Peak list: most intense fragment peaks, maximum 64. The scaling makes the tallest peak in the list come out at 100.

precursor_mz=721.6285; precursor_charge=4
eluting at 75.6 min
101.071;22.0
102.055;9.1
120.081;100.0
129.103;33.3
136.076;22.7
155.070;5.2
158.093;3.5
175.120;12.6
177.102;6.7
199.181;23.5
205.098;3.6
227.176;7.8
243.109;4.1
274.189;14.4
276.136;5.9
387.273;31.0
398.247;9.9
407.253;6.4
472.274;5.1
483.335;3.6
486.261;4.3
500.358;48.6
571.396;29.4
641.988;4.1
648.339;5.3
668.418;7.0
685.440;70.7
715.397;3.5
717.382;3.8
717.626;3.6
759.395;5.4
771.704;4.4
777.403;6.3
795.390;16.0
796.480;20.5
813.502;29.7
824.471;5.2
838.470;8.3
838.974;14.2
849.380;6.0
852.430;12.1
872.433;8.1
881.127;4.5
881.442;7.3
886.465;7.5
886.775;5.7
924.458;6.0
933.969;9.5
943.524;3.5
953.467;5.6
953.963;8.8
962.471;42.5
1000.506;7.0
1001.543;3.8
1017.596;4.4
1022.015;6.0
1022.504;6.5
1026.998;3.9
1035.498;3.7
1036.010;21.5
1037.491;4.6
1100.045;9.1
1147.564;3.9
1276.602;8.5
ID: LIKQNC[+57.0215]DQFEKLGEYGFQNALIVR, confident
Modifications: carbamidomethylation on C6 | Molecular formula: C129H203N35O38S | Theoretical neutral mass: 2882.4749 Da | Error: +3.5 ppm | Bond coverage: 17 of 23 | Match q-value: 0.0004 | Protein: Albumin (ALB, P02769) | Position in protein: 410-433 | Species: Bos taurus | Residues whose order the peaks leave open: K3-Q4, N5-D7, K11-L12, G13-E14
Peaks accounted for: y1 = 175.120 | y2 = 274.189 | y3 = 387.273 | y4 = 500.358 | y5 = 571.396 | y6 = 685.440 | y7 = 813.502 | y7++ = 407.253 | y9 = 1017.596 | b2 = 227.176 | b4 = 483.335 | b7 = 872.433 | b8 = 1000.506 | b9 = 1147.564 | b10 = 1276.602 | b12++ = 759.395 | b14++ = 852.430 | b15++ = 933.969 | b16++ = 962.471 | b16+++ = 641.988 | b17++ = 1036.010 | b18++ = 1100.045 | b19+++ = 771.704 | b20+++ = 795.390 | y1-NH3 = 158.093 | y6-NH3 = 668.418 | y7-NH3 = 796.480 | y8-NH3++ = 472.274 | b16-H2O++ = 953.467 | b16-NH3++ = 953.963 | b17-H2O++ = 1026.998 | a2 = 199.181 | precursor-NH3++++ = 717.382 | internal GF-CO = 177.102 | internal GF = 205.098 | internal QN = 243.109 | internal QF = 276.136 | Q immonium = 101.071 | E immonium = 102.055 | F immonium = 120.081 | Y immonium = 136.076

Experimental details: The material is from Homo sapiens. Take into account that no protease digestion was applied to these peptides. The instrument in this experiment was Orbitrap Exploris 480.